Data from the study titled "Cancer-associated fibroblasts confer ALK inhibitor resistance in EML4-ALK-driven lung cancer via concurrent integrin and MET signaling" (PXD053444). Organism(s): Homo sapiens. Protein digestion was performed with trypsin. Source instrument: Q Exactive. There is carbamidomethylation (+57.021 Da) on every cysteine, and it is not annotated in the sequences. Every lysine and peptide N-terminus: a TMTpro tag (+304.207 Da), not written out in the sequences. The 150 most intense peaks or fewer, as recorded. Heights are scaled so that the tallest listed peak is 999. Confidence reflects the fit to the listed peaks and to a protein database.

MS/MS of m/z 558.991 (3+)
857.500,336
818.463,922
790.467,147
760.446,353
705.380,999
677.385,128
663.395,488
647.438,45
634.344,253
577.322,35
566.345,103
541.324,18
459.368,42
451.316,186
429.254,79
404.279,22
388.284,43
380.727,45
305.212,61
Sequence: GSQGAIPPPDK
Match confidence: near certain
Alternative assignments: none
Modifications: only the fixed ones
Share of listed intensity explained: 96%
Bond coverage: 8 of 10
Precursor neutral mass: 1673.951 Da
Explained peaks: 305.21 -> cleaved tag, 380.73 -> y4++, 429.25 -> y5++, 451.32 -> y1+, 566.35 -> y2+, 577.32 -> b3+, 634.34 -> b4+, 663.40 -> y3+, 677.39 -> a5+, 705.38 -> b5+, 760.45 -> y4+, 790.47 -> a6+, 818.46 -> b6+, 857.50 -> y5+